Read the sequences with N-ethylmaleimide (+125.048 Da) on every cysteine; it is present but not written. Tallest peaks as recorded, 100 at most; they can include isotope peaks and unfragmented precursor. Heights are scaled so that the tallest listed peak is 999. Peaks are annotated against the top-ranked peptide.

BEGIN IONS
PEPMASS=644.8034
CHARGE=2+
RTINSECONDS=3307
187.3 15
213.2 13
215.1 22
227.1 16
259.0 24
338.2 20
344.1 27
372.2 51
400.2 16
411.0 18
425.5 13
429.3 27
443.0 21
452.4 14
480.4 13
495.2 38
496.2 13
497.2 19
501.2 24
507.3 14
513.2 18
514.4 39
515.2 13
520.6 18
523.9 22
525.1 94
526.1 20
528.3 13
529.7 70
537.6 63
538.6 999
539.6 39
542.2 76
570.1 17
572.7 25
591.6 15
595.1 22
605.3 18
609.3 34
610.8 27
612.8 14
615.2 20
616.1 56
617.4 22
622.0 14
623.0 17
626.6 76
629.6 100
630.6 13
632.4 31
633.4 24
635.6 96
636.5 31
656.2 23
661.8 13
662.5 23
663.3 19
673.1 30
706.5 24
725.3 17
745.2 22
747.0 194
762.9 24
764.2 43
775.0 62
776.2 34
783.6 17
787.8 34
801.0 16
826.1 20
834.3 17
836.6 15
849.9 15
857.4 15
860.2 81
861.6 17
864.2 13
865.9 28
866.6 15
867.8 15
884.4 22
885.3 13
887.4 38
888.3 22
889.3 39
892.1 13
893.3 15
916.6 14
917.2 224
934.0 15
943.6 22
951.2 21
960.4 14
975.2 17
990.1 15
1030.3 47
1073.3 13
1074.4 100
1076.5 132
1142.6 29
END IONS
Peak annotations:
y3	501.2
y4	616.1
y5	747.0
y6	860.2
y7	917.2
y8	1030.3
y9++	572.7
b3	259.0
b6	542.2
b7	673.1
b9	951.2
b6-NH3	525.1
b7-NH3	656.2
p-H2O++	635.6
b6-NH3 isotope	526.1
Candidates:
  SGNLGIMDYYR - 0.99
Elemental formula: C56H85N15O18S
Calculated monoisotopic mass: 1287.5918 Da
Precursor error: +0.4 ppm
Explained intensity: 24%
Cleavages seen: 8 of 10
Neutral mass: 1287.592 Da

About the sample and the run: Proteins were proteolysed with trypsin. The mass spectrometer used was Orbitrap Fusion Lumos, with CID as the fragmentation method. Fragment masses are of low resolution, good to about 0.5 m/z.